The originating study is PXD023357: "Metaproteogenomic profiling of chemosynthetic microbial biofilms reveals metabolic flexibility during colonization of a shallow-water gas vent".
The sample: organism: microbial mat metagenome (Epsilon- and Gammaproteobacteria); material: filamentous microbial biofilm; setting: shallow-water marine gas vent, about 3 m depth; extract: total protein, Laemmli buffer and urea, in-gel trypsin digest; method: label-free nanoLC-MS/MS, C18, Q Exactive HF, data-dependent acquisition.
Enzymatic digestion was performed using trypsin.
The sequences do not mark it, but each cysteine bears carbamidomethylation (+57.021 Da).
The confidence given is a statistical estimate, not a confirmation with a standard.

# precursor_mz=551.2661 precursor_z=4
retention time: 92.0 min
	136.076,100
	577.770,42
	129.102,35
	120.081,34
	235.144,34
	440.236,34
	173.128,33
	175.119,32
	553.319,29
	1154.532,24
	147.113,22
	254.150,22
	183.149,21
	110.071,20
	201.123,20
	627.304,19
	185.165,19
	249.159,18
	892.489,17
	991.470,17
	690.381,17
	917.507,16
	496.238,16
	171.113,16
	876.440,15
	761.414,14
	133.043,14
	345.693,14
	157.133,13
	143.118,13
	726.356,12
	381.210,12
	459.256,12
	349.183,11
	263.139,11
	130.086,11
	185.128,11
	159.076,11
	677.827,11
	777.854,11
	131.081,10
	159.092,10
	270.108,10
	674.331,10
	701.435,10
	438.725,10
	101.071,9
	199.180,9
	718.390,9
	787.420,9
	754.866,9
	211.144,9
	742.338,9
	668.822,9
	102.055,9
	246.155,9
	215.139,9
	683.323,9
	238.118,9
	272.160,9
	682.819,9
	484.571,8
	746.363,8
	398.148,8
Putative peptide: ASIYVCGPTVYDDAHLGHAR (prob. 99%)
Modified residues: only the fixed ones | Share of listed intensity explained: 62% | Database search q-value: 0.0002 | Neutral mass: 2201.035 Da | Order not fixed by the main ion series: A1-S2, Y4-C6, G17-H18
Marked peaks: immonium Y (136.076), y10++ (577.770), YV-CO internal (235.144), y4 (440.236), SI-CO internal (173.128), y1 (175.119), y5 (553.319), y10 (1154.532), b3-H2O (254.150), immonium H (110.071), SI internal (201.123), y11++ (627.304), y9 (991.470), y6 (690.381), y9++ (496.238), LG internal (171.113), y8 (876.440), y7 (761.414), immonium C(cam) (133.043), y6++ (345.693), LG-CO internal (143.118), y13++ (726.356), y7++ (381.210), YV internal (263.139), b2 (159.076), y12++ (677.827), a2 (131.081), y8++ (438.725), y14++ (754.866), y12-H2O++ (668.822), y2 (246.155), b3 (272.160), y13+++ (484.571)